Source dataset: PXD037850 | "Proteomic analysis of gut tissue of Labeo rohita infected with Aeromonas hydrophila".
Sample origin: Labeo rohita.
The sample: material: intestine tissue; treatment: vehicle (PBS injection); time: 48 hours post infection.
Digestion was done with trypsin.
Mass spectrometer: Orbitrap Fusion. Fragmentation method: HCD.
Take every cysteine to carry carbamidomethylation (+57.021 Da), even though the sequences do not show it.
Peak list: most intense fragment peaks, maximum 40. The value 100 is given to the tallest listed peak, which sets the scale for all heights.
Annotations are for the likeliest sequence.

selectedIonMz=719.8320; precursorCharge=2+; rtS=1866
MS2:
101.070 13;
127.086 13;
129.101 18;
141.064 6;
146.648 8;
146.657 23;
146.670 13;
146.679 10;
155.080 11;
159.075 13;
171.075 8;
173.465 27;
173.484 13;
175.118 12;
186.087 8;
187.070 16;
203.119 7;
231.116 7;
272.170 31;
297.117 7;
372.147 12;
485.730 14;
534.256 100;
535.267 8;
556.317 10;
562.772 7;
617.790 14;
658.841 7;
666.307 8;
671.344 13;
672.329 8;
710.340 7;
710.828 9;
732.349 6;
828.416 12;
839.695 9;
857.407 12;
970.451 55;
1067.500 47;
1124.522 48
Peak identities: {"101.070": "immonium Q", "127.086": "internal GP-CO", "155.080": "internal GP", "159.075": "a2", "171.075": "internal P[Oxidation]G", "175.118": "y1", "186.087": "internal QG", "187.070": "b2", "272.170": "y2", "297.117": "b3-H2O", "372.147": "b4", "485.730": "y9^2+", "534.256": "y10^2+", "556.317": "y5", "562.772": "y11^2+", "617.790": "y12-H2O^2+", "671.344": "y6", "710.828": "prec-H2O^2+", "857.407": "y8", "970.451": "y9", "1067.500": "y10", "1124.522": "y11"}
Assignment: GEQGPP[Oxidation]GEDANVPR (confidence 90%)
Formula: C58H91N19O24
Monoisotopic mass: 1437.6484 Da
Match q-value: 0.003
Observed mass: 1437.649 Da
Residues whose order the peaks leave open: G1-E2, G7-E8, A10-V12